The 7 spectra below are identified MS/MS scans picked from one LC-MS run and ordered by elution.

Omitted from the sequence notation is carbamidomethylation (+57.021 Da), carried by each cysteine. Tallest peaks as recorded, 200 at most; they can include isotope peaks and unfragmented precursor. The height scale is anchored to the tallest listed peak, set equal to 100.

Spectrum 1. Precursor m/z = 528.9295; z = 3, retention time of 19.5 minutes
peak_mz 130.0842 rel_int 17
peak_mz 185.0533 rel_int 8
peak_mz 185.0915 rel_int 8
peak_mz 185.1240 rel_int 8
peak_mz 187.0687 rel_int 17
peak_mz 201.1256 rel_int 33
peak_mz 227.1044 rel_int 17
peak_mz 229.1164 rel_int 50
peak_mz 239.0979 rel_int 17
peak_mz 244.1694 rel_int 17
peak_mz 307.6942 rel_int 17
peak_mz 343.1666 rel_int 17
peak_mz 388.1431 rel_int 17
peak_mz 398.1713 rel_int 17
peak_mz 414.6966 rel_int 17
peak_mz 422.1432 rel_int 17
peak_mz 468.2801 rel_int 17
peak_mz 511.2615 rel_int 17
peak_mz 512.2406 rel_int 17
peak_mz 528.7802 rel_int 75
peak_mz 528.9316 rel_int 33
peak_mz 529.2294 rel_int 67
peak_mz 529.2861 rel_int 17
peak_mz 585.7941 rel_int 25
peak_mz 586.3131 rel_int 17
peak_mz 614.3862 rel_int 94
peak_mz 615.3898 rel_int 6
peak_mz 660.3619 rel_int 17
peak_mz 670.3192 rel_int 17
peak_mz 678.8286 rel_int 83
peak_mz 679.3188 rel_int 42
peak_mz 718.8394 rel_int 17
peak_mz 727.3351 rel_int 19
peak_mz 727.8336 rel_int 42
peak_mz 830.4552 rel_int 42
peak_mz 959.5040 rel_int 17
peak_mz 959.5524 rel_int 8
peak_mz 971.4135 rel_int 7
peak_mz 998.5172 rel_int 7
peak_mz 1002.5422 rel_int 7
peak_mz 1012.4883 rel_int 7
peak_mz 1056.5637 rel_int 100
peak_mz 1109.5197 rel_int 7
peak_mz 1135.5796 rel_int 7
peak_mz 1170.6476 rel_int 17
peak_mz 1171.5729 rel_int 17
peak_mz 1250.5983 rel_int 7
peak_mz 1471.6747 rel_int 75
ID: LDADNPETDPELKK
Estimated probability: 0.99
Peak annotations: 130.0842 y1-NH3+, 187.0687 internal DA, 201.1256 a2+, 229.1164 b2+, 307.6942 y5++, 468.2801 internal PELK, 585.7941 y10++, 614.3862 y5+, 615.3898 y5+ 13C, 670.3192 y12-NH3++, 678.8286 y12++, 727.3351 y13-H2O++, 727.8336 y13-NH3++, 830.4552 y7+, 959.5040 y8+, 971.4135 b9+, 1056.5637 y9+, 1471.6747 y13+

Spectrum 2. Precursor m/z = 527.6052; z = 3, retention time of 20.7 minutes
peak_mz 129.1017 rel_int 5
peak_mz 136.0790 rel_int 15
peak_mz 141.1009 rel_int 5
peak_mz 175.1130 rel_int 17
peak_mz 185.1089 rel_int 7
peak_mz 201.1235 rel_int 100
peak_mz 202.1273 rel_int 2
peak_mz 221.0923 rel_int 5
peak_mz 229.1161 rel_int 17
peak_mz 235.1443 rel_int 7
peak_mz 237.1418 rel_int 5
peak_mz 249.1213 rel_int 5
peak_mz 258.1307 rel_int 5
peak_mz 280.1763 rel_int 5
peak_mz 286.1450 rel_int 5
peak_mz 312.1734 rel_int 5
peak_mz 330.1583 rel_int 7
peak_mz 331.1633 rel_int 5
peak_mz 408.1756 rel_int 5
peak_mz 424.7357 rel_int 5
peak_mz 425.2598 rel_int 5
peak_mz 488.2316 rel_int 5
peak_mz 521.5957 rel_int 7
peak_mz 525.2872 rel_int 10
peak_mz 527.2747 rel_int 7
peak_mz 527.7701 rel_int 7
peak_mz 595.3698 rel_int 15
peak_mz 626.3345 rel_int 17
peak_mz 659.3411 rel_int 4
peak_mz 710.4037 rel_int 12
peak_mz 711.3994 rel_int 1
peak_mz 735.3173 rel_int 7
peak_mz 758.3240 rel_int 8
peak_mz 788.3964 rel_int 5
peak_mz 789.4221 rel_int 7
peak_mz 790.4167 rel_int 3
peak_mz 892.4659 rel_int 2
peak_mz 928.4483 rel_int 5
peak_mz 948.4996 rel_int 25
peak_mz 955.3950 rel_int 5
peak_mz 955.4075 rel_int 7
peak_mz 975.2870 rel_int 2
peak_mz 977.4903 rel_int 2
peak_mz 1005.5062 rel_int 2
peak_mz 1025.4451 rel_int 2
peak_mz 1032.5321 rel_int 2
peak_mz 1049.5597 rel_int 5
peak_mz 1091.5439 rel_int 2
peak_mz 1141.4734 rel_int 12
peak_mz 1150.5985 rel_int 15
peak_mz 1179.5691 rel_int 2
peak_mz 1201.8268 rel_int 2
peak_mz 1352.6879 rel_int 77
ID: DITTTTTHDGLIHR
Estimated probability: 0.99
Peak annotations: 201.1235 a2+, 202.1273 a2+ 13C, 229.1161 b2+, 312.1734 y2+, 425.2598 y3+, 521.5957 parent-H2O+++, 525.2872 y9++, 595.3698 y5+, 626.3345 y11++, 710.4037 y6+, 948.4996 y8+, 1025.4451 b10-H2O+, 1032.5321 y9-NH3+, 1049.5597 y9+, 1150.5985 y10+, 1352.6879 y12+

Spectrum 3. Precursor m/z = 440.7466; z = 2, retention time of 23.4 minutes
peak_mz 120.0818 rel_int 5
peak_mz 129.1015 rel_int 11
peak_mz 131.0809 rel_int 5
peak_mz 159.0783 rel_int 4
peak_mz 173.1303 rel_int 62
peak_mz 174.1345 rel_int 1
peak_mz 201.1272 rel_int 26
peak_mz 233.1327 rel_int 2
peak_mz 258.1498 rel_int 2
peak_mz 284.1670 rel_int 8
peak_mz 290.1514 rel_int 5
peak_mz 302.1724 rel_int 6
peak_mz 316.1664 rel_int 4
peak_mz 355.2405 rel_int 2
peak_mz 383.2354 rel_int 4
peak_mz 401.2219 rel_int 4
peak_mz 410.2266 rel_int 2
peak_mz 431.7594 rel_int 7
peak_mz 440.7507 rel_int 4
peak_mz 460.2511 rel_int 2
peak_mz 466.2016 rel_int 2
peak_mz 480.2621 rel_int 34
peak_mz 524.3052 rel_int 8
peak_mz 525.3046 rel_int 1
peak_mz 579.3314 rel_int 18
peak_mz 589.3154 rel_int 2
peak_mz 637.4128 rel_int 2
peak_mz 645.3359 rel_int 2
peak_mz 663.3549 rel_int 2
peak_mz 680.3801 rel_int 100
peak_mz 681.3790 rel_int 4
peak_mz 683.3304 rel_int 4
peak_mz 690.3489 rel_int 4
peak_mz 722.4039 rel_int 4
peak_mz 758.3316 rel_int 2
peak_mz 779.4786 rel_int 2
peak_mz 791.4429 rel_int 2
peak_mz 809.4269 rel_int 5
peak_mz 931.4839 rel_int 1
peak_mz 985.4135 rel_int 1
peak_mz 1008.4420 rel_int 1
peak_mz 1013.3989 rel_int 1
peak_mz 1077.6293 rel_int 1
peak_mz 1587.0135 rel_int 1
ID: TVTVFGTR
Estimated probability: 0.90
Peak annotations: 120.0818 F immonium, 159.0783 internal GT, 173.1303 a2+, 174.1345 a2+ 13C, 201.1272 b2+, 284.1670 b3-H2O+, 302.1724 b3+, 316.1664 y3-NH3+, 383.2354 b4-H2O+, 440.7507 parent++, 480.2621 y4+, 579.3314 y5+, 663.3549 y6-NH3+, 680.3801 y6+, 681.3790 y6+ 13C

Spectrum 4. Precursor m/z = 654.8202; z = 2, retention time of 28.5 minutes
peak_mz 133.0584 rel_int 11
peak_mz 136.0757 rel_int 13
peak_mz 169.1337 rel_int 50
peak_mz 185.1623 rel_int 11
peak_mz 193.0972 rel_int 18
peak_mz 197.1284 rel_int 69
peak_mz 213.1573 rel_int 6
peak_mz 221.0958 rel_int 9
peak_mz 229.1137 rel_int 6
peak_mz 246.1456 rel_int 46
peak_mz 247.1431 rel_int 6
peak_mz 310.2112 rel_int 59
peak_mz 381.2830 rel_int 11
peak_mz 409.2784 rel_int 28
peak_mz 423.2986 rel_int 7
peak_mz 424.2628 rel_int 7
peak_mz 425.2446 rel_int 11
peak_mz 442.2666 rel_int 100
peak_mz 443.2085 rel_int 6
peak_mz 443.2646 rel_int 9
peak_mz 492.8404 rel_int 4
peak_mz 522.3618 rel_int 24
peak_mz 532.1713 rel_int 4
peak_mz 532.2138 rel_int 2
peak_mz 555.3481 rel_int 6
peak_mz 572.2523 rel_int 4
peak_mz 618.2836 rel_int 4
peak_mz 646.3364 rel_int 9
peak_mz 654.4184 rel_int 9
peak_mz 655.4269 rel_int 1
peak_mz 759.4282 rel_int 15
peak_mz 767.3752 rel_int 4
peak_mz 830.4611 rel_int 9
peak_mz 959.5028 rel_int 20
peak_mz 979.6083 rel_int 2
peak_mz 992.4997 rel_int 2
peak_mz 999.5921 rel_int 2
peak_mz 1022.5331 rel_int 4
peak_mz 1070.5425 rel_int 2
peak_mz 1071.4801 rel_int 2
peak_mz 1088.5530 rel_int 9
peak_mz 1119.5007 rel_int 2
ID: GYEEAIEELQK
Estimated probability: 0.99
Peak annotations: 136.0757 Y immonium, 193.0972 a2+, 221.0958 b2+, 532.2138 b5-H2O+, 646.3364 y5+, 759.4282 y6+, 830.4611 y7+, 959.5028 y8+, 1070.5425 y9-H2O+, 1088.5530 y9+

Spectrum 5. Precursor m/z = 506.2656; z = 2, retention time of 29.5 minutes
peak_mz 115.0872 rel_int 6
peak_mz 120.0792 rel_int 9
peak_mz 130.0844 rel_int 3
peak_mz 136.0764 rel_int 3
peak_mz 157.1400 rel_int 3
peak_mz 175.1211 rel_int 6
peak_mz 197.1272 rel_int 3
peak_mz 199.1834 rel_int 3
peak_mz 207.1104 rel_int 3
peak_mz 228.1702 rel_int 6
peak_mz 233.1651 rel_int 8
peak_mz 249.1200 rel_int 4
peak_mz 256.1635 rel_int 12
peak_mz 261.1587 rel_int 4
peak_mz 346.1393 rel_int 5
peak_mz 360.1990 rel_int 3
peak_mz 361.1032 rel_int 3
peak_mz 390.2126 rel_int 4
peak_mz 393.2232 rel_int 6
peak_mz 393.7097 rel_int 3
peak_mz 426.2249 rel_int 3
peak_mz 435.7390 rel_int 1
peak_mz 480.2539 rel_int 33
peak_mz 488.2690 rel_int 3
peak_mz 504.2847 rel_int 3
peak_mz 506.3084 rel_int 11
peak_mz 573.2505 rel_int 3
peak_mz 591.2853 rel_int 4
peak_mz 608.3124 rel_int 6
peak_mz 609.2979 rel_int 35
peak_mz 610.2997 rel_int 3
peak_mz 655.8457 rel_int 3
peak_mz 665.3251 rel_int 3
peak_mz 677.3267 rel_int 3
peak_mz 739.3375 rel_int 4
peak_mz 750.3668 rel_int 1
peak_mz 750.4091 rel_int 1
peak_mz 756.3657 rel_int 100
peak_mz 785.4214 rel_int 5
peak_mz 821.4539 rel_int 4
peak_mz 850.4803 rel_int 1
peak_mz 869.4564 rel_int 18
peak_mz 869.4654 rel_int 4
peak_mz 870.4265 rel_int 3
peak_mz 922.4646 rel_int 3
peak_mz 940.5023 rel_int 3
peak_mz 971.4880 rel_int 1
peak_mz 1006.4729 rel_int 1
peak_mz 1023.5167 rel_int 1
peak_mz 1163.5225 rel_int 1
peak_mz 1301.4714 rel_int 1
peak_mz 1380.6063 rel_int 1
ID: AAIFESFAR
Estimated probability: 0.99
Peak annotations: 115.0872 a2+, 120.0792 F immonium, 175.1211 y1+, 228.1702 a3+, 233.1651 internal IF-CO, 256.1635 b3+, 261.1587 internal IF, 393.2232 y3+, 426.2249 y7-H2O++, 480.2539 y4+, 591.2853 y5-H2O+, 609.2979 y5+, 610.2997 y5+ 13C, 739.3375 y6-NH3+, 756.3657 y6+, 869.4564 y7+, 922.4646 y8-H2O+, 940.5023 y8+

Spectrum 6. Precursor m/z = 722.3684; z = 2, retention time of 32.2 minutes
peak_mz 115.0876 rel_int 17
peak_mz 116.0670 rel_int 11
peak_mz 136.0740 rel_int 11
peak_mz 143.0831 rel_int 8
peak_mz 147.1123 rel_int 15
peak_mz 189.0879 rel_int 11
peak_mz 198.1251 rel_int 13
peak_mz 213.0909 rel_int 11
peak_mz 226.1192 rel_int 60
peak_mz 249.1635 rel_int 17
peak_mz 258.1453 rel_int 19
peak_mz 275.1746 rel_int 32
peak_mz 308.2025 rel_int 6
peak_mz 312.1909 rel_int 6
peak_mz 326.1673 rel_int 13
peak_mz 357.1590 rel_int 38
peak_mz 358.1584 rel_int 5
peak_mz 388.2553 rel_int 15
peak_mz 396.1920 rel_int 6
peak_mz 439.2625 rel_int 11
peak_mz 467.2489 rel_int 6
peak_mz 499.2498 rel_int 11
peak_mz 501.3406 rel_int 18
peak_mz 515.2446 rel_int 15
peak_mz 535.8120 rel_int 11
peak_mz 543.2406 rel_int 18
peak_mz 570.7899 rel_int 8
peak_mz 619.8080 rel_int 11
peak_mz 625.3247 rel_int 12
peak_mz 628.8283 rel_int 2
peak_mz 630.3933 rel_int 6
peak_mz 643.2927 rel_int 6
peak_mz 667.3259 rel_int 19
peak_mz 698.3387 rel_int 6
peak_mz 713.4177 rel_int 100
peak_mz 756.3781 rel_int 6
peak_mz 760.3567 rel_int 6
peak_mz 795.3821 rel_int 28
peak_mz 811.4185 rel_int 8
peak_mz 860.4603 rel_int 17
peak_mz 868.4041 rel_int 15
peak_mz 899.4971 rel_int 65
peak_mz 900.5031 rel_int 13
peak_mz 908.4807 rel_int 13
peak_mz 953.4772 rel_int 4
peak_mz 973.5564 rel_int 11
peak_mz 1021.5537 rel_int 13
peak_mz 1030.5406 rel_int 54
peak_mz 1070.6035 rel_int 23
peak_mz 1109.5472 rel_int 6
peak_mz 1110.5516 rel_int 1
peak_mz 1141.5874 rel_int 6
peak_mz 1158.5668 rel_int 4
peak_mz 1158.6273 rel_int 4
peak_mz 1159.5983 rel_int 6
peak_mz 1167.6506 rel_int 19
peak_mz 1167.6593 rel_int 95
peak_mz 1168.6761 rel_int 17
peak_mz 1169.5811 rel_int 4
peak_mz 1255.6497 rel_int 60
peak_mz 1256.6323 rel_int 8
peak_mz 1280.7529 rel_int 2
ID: STPQMWPDLIQK
Estimated probability: 0.99
Peak annotations: 147.1123 y1+, 189.0879 b2+, 198.1251 internal PQ-CO, 226.1192 internal PQ, 258.1453 a3+, 275.1746 y2+, 357.1590 internal PQM, 388.2553 y3+, 396.1920 b4-H2O+, 501.3406 y4+, 543.2406 internal PQMW, 570.7899 y9-H2O++, 619.8080 y10-NH3++, 713.4177 y6+, 899.4971 y7+, 900.5031 y7+ 13C, 1030.5406 y8+, 1141.5874 y9-NH3+, 1169.5811 b10+, 1255.6497 y10+

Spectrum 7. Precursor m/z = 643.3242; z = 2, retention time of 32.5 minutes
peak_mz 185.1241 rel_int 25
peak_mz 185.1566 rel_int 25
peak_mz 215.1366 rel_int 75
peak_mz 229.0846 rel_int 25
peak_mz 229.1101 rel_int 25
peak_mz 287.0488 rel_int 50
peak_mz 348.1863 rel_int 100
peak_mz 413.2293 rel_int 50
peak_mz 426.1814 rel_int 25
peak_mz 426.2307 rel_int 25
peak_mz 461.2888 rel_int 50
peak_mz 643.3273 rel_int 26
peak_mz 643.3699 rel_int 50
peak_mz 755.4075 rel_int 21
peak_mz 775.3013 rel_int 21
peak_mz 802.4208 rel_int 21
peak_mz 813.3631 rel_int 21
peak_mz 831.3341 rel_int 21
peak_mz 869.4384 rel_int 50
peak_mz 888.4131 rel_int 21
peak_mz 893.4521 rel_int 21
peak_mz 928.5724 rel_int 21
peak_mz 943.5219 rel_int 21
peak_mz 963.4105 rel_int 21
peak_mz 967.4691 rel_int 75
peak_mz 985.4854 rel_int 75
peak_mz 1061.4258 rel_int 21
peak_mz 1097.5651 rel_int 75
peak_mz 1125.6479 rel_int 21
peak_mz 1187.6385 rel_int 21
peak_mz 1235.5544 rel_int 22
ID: STLDNFFLNSK
Estimated probability: 0.90
Peak annotations: 348.1863 y3+, 426.2307 y7-H2O++, 643.3273 parent++, 755.4075 y6+, 869.4384 y7+, 967.4691 y8-NH3+, 1097.5651 y9+

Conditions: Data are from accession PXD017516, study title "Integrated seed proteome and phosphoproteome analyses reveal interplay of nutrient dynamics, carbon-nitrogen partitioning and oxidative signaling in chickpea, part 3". Sample organism: Cicer arietinum. Phosphoproteome study of chickpea seeds across three sequential developmental phases (nutrient synthesis, accumulation and utilization), spanning the photoheterotrophic developing seed to mature and germinating seeds. TiO2-enriched phosphopeptides from each phase were analysed in triplicate. Protein digestion was performed with trypsin. What were the spectra measured on? TripleTOF 6600.